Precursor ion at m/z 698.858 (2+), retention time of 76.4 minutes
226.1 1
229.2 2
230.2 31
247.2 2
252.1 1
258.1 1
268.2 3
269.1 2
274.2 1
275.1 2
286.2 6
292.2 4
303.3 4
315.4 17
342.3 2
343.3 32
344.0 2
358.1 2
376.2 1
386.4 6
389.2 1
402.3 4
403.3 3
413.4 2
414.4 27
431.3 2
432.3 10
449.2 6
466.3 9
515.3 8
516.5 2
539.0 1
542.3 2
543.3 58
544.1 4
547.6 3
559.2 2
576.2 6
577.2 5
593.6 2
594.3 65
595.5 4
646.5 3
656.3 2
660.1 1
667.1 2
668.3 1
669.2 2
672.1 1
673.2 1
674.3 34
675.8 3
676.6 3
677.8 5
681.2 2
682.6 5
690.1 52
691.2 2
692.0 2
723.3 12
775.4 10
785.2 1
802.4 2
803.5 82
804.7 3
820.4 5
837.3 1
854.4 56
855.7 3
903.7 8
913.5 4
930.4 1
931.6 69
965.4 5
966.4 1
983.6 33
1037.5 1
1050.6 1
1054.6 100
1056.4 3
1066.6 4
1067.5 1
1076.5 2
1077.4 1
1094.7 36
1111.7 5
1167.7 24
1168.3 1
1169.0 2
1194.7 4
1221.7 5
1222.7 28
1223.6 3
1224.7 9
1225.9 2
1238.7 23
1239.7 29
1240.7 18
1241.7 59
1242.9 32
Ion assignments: 303.3 y2 +QR, 466.3 y3 +Y, 594.3 y4 +Q, 723.3 y5 +E, 854.4 y6 +M, 983.6 y7 +E, 1054.6 y8 +A, 343.3 b1 +(tmt)-L, 414.4 b2 +A, 543.3 b3 +E, 674.3 b4 +M, 803.5 b5 +E, 931.6 b6 +Q, 1094.7 b7 +Y, 1222.7 b8 +Q, 286.2 y2-NH3, 449.2 y3-NH3, 965.4 y7-H2O, 656.3 b4-H2O, 913.5 b6-H2O, 1076.5 b7-H2O, 315.4 a1, 386.4 a2, 515.3 a3, 646.5 a4, 775.4 a5, 1066.6 a7, 1194.7 a8, 690.1 prec-H2O++, 544.1 b3 iso1, 595.5 y4 iso1, 966.4 y7-H2O iso1, 1077.4 b7-H2O iso1, 1223.6 b8 iso1
Leading candidate: (tmt)-LAEMEQYQR [confident]
Modified residues: a TMT 6/10/11-plex tag on the N-terminus
Elemental formula: C57[13C]4H98N15[15N]O19S
Monoisotopic mass: 1395.7019 Da
Share of listed intensity explained: 68%
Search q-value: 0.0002
Source protein: Carbamate kinase (PAPYR_6208, A0ABQ8UFR7)
Taxon: Paratrimastix pyriformis
Neutral mass: 1395.701 Da

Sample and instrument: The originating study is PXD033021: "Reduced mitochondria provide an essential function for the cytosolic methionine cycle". Species sampled: Paratrimastix pyriformis. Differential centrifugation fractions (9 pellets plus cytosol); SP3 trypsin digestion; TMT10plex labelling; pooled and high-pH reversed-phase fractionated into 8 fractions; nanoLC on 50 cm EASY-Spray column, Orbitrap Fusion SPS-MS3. Experimental condition: material: cells; tmt channels: differential centrifugation subcellular fractions (LOPIT). Enzyme: trypsin. Instrument: Orbitrap Fusion (fragmentation by CID). Fragments were measured at unit resolution, so match them within 0.5 m/z.